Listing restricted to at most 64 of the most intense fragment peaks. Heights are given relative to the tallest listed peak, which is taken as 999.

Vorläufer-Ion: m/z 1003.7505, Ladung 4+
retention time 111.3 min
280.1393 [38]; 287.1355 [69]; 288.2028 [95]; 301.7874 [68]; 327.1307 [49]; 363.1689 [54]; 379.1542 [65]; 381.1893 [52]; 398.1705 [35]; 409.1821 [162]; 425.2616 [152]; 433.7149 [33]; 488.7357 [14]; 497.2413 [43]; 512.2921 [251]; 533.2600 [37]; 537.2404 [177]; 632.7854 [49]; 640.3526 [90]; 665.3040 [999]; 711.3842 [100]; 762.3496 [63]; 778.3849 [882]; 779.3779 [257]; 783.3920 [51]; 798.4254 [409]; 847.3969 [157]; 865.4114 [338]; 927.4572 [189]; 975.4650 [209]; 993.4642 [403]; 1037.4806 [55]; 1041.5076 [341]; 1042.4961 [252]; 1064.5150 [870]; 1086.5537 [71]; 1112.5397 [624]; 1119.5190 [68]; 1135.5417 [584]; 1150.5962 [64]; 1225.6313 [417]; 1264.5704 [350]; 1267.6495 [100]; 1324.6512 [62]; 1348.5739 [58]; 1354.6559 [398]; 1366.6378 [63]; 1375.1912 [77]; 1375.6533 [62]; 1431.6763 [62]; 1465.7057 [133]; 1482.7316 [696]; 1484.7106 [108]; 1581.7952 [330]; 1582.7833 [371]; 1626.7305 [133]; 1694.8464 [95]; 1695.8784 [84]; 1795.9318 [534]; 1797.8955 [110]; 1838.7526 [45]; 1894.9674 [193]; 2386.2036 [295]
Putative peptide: HAAEQQLSQAAETNFSQYLVTLVQELANESAQSHIR
Confidence in the match: 99%
Precursor mass error: +0.2 ppm | Share of listed intensity explained: 81% | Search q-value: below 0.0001 | Protein: Importin-95 (SMACR_05454, A0A8S8ZI08) | Protein positions: 23-58 | Precursor neutral mass: 4010.973 Da | Residues the ladder does not order: H1-A3, T13-F15, S16-L19, T21-L22, I35-R36
Ion assignments: 280.1393 (b3); 287.1355 (int(SQA)); 288.2028 (y2); 381.1893 (b7-NH3++); 409.1821 (b4); 425.2616 (y3); 488.7357 (b9-NH3++); 497.2413 (b9++); 512.2921 (y4); 537.2404 (b5); 640.3526 (y5); 665.3040 (b6); 711.3842 (y6); 778.3849 (b7); 798.4254 (y7); 847.3969 (b8-H2O); 865.4114 (b8); 927.4572 (y8); 975.4650 (b9-H2O); 993.4642 (b9); 1041.5076 (y9); 1064.5150 (b10); 1112.5397 (y10); 1135.5417 (b11); 1225.6313 (y11); 1264.5704 (b12); 1354.6559 (y12); 1465.7057 (y13-NH3); 1482.7316 (y13); 1581.7952 (y14); 1626.7305 (b15); 1795.9318 (y16); 1894.9674 (y17); 2386.2036 (y21)

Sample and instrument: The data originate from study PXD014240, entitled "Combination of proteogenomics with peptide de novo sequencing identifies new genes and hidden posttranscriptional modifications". Material from Sordaria macrospora was analysed. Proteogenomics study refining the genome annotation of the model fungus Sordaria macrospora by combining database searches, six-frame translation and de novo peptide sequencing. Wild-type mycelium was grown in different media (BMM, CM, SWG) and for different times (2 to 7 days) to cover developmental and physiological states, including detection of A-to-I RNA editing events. Sample conditions: strain: R19027 (wild type); genotype: wild type; genome: PRJNA391581; material: mycelium; time: 7 days; medium: BMM liquid medium; method: trypsin digestion, pH 8. The protein sample was treated with trypsin for digestion.